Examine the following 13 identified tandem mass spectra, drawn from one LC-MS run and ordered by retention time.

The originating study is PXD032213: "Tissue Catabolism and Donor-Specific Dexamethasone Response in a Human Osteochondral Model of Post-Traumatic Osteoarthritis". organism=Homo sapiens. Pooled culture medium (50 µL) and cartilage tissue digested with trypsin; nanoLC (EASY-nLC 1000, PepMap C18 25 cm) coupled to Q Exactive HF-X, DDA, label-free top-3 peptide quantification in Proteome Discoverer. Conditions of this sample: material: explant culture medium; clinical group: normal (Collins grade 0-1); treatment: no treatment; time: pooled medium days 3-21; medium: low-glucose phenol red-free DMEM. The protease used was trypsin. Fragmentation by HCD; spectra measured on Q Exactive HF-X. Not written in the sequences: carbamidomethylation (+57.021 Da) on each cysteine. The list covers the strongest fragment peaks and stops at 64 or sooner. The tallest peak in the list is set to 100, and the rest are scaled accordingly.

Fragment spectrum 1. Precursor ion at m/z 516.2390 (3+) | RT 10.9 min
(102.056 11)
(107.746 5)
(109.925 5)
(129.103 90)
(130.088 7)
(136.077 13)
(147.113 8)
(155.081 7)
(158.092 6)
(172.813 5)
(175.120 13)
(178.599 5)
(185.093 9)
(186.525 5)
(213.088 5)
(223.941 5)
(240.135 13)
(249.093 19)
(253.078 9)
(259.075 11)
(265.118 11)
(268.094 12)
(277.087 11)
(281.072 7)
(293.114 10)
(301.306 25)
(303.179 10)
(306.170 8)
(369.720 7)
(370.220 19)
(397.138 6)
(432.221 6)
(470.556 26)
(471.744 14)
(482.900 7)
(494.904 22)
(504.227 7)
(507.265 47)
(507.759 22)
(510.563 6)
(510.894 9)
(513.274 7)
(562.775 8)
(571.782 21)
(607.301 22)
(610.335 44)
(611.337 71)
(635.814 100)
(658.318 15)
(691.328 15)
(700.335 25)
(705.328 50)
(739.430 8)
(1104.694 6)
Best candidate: M[Oxidation]EGAEAQRPEEAGR - almost certain
Calculated monoisotopic mass: 1545.6842 Da
Share of listed intensity explained: 43%
Taxon: Homo sapiens
Matched peaks: [(102.056, "immonium E"), (158.092, "y1-NH3"), (175.120, "y1"), (213.088, "b2-CH4SO"), (249.093, "a2"), (259.075, "b2-H2O"), (277.087, "b2"), (303.179, "y3"), (432.221, "y4"), (471.744, "y8(2+)"), (494.904, "parent-CH4SO(3+)"), (507.265, "y9(2+)"), (510.563, "parent-NH3(3+)"), (510.894, "parent-NH3(3+) M+1"), (562.775, "y10-H2O(2+)"), (571.782, "y10(2+)"), (607.301, "y11(2+)"), (635.814, "y12(2+)"), (658.318, "y6"), (691.328, "y13-H2O(2+)"), (700.335, "y13(2+)")]

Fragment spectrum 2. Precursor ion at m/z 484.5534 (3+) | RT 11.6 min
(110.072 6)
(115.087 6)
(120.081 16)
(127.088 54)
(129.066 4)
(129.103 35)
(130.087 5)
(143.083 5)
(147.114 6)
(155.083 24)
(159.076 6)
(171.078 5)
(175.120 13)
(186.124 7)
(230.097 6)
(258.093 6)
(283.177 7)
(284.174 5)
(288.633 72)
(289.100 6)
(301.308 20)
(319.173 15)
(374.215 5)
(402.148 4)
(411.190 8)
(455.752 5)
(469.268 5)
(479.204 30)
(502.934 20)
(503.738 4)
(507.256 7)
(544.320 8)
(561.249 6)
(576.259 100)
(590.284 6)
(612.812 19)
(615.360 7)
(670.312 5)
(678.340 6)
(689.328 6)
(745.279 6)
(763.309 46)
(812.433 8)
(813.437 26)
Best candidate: KCQGSSDLPCSGR - almost certain
Calculated monoisotopic mass: 1450.6293 Da
Share of listed intensity explained: 46%
Taxon: Homo sapiens
Matched peaks: [(175.120, "y1"), (230.097, "int. PC-CO"), (258.093, "int. PC"), (288.633, "y5(2+)"), (289.100, "int. CQ"), (319.173, "y3"), (402.148, "int. PCSG"), (479.204, "y4"), (561.249, "b5"), (576.259, "y5"), (763.309, "b7")]

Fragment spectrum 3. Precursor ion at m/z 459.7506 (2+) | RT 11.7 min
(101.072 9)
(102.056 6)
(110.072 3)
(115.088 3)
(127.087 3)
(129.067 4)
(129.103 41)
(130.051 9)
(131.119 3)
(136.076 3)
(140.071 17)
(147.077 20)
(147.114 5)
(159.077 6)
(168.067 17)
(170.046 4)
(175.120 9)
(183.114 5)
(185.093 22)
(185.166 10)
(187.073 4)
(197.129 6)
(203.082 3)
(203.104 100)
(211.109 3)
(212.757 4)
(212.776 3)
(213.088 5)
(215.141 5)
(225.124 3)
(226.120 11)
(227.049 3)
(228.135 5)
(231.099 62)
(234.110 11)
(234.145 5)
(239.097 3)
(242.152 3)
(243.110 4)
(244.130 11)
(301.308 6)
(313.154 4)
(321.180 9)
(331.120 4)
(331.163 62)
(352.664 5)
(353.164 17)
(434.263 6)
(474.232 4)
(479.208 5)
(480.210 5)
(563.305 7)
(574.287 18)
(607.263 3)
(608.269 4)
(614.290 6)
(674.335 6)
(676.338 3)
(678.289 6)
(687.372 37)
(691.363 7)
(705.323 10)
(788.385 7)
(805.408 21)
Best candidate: INQELSSK - highly likely
Calculated monoisotopic mass: 917.4818 Da
Share of listed intensity explained: 19%
Taxon: Homo sapiens
Matched peaks: [(101.072, "immonium Q"), (102.056, "immonium E"), (129.103, "y1-H2O"), (147.114, "y1"), (211.109, "b2-NH3"), (228.135, "b2"), (234.145, "y2"), (321.180, "y3"), (434.263, "y4"), (563.305, "y5"), (674.335, "y6-NH3"), (691.363, "y6"), (788.385, "y7-NH3"), (805.408, "y7")]

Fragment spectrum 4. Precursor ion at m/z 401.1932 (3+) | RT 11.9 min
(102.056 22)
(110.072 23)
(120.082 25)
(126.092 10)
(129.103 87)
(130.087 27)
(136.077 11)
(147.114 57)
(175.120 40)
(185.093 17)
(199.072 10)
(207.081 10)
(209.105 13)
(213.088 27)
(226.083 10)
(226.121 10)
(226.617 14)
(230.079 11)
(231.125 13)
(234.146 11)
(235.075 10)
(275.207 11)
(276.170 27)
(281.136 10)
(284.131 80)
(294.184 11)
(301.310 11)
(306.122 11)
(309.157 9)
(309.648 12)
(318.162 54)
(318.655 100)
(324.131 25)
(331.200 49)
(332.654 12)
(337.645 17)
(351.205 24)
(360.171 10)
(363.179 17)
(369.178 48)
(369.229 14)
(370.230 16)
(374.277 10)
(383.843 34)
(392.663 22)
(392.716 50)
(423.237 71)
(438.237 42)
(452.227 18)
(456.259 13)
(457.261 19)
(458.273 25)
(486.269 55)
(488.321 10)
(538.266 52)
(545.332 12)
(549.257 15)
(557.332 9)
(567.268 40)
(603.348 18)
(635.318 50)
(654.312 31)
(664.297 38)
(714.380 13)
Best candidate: DKHADPDFTR - almost certain
Calculated monoisotopic mass: 1200.5523 Da
Share of listed intensity explained: 32%
Taxon: Homo sapiens
Matched peaks: [(110.072, "immonium H"), (120.082, "immonium F"), (175.120, "y1"), (226.121, "b2-H2O"), (226.617, "b4(2+)"), (276.170, "y2"), (284.131, "b5(2+)"), (309.157, "y5-H2O(2+)"), (309.648, "y5-NH3(2+)"), (318.162, "y5(2+)"), (324.131, "int. HAD"), (332.654, "b6(2+)"), (363.179, "b3-H2O"), (423.237, "y3"), (452.227, "b4"), (538.266, "y4"), (635.318, "y5")]

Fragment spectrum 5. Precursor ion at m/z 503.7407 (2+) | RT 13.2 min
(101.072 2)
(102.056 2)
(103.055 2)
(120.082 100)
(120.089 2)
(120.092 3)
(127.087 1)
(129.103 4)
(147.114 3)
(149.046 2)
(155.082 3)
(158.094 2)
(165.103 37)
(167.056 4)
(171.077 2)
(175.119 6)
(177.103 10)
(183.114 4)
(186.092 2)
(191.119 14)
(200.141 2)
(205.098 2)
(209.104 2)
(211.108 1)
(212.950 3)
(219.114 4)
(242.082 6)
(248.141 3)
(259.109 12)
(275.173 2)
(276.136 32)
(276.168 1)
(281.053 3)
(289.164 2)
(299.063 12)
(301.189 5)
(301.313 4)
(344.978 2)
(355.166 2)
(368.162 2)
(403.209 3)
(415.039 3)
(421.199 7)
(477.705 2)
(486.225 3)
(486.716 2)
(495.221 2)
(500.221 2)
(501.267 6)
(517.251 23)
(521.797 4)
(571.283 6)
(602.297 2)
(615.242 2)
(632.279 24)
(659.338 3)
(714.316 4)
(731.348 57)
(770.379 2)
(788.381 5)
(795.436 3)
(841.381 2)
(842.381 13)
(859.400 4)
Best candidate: FQVDNNNR - almost certain
Calculated monoisotopic mass: 1005.4628 Da
Share of listed intensity explained: 60%
Taxon: Homo sapiens
Matched peaks: [(101.072, "immonium Q"), (120.082, "immonium F"), (158.094, "y1-NH3"), (175.119, "y1"), (248.141, "a2"), (259.109, "b2-NH3"), (276.136, "b2"), (289.164, "y2"), (403.209, "y3"), (421.199, "y7-H2O(2+)"), (500.221, "y4-NH3"), (517.251, "y4"), (632.279, "y5"), (714.316, "y6-NH3"), (731.348, "y6"), (842.381, "y7-NH3"), (859.400, "y7")]

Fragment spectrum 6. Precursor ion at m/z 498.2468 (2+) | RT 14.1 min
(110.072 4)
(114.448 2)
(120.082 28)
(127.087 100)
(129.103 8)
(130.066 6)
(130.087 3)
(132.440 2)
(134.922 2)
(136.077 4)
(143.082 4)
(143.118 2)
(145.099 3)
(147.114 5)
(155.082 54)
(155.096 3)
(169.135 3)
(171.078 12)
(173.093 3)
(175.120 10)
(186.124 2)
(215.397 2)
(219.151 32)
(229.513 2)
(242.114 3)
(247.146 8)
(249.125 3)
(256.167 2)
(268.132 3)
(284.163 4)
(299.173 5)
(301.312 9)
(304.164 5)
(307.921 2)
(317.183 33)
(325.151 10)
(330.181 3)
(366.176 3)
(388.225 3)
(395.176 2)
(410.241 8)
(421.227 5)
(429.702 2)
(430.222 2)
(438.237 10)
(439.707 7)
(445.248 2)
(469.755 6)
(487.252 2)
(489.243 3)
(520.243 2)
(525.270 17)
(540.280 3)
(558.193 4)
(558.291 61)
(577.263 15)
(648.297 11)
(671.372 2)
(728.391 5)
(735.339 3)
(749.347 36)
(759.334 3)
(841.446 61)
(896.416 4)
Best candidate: VFTAGSEER - almost certain
Calculated monoisotopic mass: 994.4720 Da
Share of listed intensity explained: 25%
Taxon: Homo sapiens
Matched peaks: [(120.082, "immonium F"), (175.120, "y1"), (219.151, "a2"), (247.146, "b2"), (304.164, "y2"), (330.181, "b3-H2O"), (366.176, "y7-H2O(2+)"), (439.707, "y8-H2O(2+)"), (489.243, "parent-H2O(2+)"), (520.243, "y4"), (577.263, "y5"), (648.297, "y6"), (749.347, "y7"), (896.416, "y8")]

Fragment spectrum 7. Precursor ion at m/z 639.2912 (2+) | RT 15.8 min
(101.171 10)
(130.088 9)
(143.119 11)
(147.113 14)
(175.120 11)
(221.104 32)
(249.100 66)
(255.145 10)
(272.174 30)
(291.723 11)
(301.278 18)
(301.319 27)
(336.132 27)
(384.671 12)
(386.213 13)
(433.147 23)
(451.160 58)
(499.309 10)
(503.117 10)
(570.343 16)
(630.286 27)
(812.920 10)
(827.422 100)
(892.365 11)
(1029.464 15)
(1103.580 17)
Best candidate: [Gln->pyro-Glu]-QHSDPCALNPR - almost certain
Calculated monoisotopic mass: 1276.5619 Da
Share of listed intensity explained: 71%
Taxon: Homo sapiens
Matched peaks: [(175.120, "y1"), (221.104, "a2"), (249.100, "b2"), (255.145, "y2-NH3"), (272.174, "y2"), (336.132, "b3"), (386.213, "y3"), (433.147, "b4-H2O"), (451.160, "b4"), (570.343, "y5"), (630.286, "parent-H2O(2+)"), (827.422, "y7"), (892.365, "b8")]

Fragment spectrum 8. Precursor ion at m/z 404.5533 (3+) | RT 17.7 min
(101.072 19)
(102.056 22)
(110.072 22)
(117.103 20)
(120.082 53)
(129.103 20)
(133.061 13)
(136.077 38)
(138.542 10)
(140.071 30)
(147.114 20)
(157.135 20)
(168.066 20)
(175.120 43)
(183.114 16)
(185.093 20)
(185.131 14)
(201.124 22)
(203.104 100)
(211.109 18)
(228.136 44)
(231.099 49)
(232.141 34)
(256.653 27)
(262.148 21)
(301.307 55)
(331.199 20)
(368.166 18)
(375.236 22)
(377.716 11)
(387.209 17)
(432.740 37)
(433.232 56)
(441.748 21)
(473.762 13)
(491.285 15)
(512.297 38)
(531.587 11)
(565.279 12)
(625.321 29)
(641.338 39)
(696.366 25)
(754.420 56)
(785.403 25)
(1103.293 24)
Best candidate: TEVQLEHLSR - almost certain
Calculated monoisotopic mass: 1210.6306 Da
Share of listed intensity explained: 54%
Taxon: Homo sapiens
Matched peaks: [(101.072, "immonium Q"), (102.056, "immonium E"), (110.072, "immonium H"), (175.120, "y1"), (183.114, "int. LS-H2O"), (201.124, "int. LS"), (203.104, "a2"), (228.136, "int. VQ"), (231.099, "b2"), (256.653, "y4(2+)"), (262.148, "y2"), (375.236, "y3"), (377.716, "y6(2+)"), (432.740, "y7-H2O(2+)"), (433.232, "y7-NH3(2+)"), (441.748, "y7(2+)"), (491.285, "y8(2+)"), (512.297, "y4"), (641.338, "y5"), (754.420, "y6")]

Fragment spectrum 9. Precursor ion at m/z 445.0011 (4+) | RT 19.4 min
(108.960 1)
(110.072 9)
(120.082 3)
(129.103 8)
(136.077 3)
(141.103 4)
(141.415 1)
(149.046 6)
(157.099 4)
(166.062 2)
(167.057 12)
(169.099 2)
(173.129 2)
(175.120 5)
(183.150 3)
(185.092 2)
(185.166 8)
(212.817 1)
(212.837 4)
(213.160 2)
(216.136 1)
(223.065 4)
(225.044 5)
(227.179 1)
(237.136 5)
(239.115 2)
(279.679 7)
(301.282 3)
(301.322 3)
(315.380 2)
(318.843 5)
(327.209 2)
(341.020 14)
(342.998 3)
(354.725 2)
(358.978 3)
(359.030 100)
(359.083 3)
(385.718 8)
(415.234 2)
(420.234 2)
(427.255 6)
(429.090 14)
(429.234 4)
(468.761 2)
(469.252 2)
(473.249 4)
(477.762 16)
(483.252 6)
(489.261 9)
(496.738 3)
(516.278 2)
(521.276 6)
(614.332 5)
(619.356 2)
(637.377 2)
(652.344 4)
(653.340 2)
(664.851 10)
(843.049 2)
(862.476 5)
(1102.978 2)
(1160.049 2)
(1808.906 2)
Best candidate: VLVHTSVSPSPDNLRR - almost certain
Calculated monoisotopic mass: 1775.9642 Da
Share of listed intensity explained: 28%
Taxon: Homo sapiens
Matched peaks: [(110.072, "immonium H"), (175.120, "y1"), (185.166, "a2"), (213.160, "b2"), (279.679, "y4(2+)"), (318.843, "y8(3+)"), (385.718, "y6(2+)"), (420.234, "y7-H2O(2+)"), (429.234, "y7(2+)"), (468.761, "y8-H2O(2+)"), (469.252, "y8-NH3(2+)"), (477.762, "y8(2+)"), (489.261, "y13(3+)"), (521.276, "y9(2+)"), (614.332, "y11(2+)"), (619.356, "b6-H2O"), (637.377, "b6"), (664.851, "y12(2+)")]

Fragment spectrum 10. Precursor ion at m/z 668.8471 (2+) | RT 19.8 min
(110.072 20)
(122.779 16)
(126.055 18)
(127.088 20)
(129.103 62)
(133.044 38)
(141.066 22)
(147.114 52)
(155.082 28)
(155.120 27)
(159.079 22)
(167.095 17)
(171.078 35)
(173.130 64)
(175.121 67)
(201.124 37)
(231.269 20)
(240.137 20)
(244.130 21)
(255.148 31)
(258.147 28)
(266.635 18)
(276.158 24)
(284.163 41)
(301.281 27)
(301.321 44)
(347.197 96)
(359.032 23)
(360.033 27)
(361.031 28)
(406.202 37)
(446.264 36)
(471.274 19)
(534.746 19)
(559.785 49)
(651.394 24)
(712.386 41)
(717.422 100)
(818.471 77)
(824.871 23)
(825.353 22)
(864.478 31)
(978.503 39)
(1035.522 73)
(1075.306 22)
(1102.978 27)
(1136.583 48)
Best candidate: LSTGCTGTLVAEK - almost certain
Calculated monoisotopic mass: 1335.6704 Da
Share of listed intensity explained: 54%
Taxon: Homo sapiens
Matched peaks: [(129.103, "y1-H2O"), (133.044, "immonium C(cam)"), (141.066, "int. TG-H2O"), (147.114, "y1"), (159.079, "int. TG"), (173.130, "a2"), (201.124, "b2"), (258.147, "y2-H2O"), (276.158, "y2"), (284.163, "b3-H2O"), (347.197, "y3"), (446.264, "y4"), (559.785, "y11-H2O(2+)"), (717.422, "y7"), (818.471, "y8"), (978.503, "y9"), (1035.522, "y10"), (1136.583, "y11")]

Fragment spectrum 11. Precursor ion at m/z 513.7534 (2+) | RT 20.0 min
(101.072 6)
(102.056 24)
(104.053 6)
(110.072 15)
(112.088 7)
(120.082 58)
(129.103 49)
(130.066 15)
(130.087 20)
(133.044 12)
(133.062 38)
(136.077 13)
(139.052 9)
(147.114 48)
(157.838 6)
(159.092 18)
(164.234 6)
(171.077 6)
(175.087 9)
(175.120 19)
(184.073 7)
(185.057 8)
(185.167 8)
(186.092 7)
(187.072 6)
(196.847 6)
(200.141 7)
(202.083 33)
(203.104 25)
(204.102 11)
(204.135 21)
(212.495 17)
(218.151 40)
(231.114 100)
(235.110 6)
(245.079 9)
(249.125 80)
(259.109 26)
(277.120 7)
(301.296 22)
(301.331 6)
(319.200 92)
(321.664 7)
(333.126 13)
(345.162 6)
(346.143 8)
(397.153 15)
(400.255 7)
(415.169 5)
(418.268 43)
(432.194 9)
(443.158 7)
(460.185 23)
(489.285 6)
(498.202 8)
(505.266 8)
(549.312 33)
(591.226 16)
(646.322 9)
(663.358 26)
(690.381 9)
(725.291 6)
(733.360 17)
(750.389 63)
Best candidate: EFSNMVTAK - almost certain
Calculated monoisotopic mass: 1025.4852 Da
Share of listed intensity explained: 61%
Taxon: Homo sapiens
Matched peaks: [(102.056, "a1"), (104.053, "immonium M"), (120.082, "immonium F"), (129.103, "y1-H2O"), (130.087, "y1-NH3"), (147.114, "y1"), (184.073, "int. SN-H2O"), (200.141, "y2-H2O"), (202.083, "int. SN"), (218.151, "y2"), (235.110, "int. FS"), (249.125, "a2"), (259.109, "b2-H2O"), (277.120, "b2"), (319.200, "y3"), (333.126, "int. SNM"), (345.162, "int. NMV"), (346.143, "b3-H2O"), (400.255, "y4-H2O"), (418.268, "y4"), (432.194, "int. SNMV"), (460.185, "b4-H2O"), (549.312, "y5"), (591.226, "b5-H2O"), (646.322, "y6-NH3"), (663.358, "y6"), (733.360, "y7-NH3"), (750.389, "y7")]

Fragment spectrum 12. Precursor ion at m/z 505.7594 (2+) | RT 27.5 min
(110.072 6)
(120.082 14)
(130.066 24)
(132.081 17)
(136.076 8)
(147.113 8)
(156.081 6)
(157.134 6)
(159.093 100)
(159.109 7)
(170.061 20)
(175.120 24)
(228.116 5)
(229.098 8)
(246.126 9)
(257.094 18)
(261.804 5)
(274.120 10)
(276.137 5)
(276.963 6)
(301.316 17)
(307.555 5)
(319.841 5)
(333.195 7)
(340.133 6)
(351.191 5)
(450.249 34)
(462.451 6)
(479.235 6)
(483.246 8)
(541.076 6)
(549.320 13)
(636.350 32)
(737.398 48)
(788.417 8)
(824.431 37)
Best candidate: WSTSVFQR - almost certain
Calculated monoisotopic mass: 1009.4981 Da
Share of listed intensity explained: 60%
Taxon: Homo sapiens
Matched peaks: [(120.082, "immonium F"), (159.093, "immonium W"), (175.120, "y1"), (246.126, "a2"), (274.120, "b2"), (276.137, "int. FQ"), (450.249, "y3"), (549.320, "y4"), (636.350, "y5"), (737.398, "y6"), (824.431, "y7")]

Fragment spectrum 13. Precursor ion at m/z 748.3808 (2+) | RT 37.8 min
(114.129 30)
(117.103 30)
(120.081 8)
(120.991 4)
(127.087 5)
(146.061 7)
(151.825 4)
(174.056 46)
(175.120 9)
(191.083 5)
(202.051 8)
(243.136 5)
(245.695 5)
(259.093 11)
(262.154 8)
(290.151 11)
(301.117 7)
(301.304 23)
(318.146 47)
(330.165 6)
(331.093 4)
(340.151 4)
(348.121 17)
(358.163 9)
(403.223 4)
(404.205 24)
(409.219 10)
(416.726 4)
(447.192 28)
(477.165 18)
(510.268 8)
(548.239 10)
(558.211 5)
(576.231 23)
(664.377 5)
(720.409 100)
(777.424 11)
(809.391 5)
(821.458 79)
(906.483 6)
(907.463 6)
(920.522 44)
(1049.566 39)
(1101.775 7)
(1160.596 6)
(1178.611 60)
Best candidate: M[Oxidation]GLEELQSQFGLK - highly likely
Calculated monoisotopic mass: 1494.7388 Da
Share of listed intensity explained: 34%
Taxon: Homo sapiens
Matched peaks: [(120.081, "immonium F"), (290.151, "a3"), (318.146, "b3"), (447.192, "b4"), (548.239, "a5"), (576.231, "b5"), (920.522, "y8"), (1049.566, "y9"), (1160.596, "y10-H2O"), (1178.611, "y10")]